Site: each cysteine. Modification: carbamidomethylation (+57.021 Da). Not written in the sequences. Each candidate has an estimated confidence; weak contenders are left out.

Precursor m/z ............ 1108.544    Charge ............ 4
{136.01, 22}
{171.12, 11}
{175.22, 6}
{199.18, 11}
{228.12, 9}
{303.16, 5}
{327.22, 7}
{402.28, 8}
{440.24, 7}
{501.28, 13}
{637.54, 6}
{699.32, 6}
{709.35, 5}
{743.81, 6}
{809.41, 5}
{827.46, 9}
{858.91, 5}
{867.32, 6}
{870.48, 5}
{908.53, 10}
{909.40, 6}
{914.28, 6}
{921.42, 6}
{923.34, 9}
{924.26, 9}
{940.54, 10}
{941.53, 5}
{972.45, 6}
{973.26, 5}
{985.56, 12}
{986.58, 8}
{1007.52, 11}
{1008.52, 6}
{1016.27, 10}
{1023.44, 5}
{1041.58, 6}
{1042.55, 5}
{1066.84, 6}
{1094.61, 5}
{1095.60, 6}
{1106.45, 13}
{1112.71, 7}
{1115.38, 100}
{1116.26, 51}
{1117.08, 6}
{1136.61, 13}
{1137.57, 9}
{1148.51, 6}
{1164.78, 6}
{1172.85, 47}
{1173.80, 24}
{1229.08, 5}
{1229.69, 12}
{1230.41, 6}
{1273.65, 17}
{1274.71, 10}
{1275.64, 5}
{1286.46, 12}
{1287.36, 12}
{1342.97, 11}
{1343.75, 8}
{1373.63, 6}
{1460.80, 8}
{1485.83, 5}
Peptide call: VVSSQPTQLTAEEDYVLNLDPTSVQAWSVHEVCQNFLAR (firm, 99%)
Explained intensity: 60%; Bond coverage: 21 of 38; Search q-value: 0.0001; Protein match: Uncharacterized protein (A0A913Y8F6); Protein's organism: Exaiptasia diaphana; Order taken from the database: S3-Q5, P6-T7, E12-D14, Y15-V16, P21-T22, V24-Q25, A26-V29, C33-A38
Peaks accounted for: y1 175.22 | y7 908.53 | y8 1007.52 | y9 1136.61 | y10 1273.65 | y10^2 637.54 | y14^2 858.91 | y16^2 972.45 | y17^2 1016.27 | y19^2 1115.38 | y20^2 1172.85 | y21^2 1229.08 | y22^2 1286.46 | y23^2 1342.97 | b2 199.18 | b5 501.28 | b7 699.32 | b8 827.46 | b9 940.54 | b10 1041.58 | b11 1112.71 | b14 1485.83 | y2-H2O 228.12 | b8-H2O 809.41 | b11-H2O 1094.61 | b11-NH3 1095.60 | a2 171.12 | imm. Y 136.01 | y7 13C 909.40 | b9 13C 941.53 | y8 13C 1008.52 | y9 13C 1137.57 | y10 13C 1274.71

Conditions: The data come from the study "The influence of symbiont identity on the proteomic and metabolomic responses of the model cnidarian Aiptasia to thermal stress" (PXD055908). The analysed material came from Exaiptasia diaphana. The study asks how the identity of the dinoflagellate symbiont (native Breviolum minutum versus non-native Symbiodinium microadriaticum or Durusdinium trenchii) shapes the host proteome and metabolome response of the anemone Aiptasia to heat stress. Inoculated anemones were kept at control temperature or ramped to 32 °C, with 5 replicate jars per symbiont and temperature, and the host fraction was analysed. Host fraction separated from symbionts by centrifugation, freeze-dried; proteins from metabolite-extraction pellet by filter-aided prep (SDC, reduction, alkylation, trypsin), C18 desalting; nanoLC C18 gradient, Orbitrap Fusion Lumos DDA top-20 HCD, ion-trap MS2. Recorded for this sample: material: host tissue fraction (symbionts removed). The protein sample was treated with trypsin for digestion. MS instrument: Orbitrap Fusion Lumos | fragmentation: HCD. Low-resolution MS/MS; allow 0.5 m/z on fragment masses.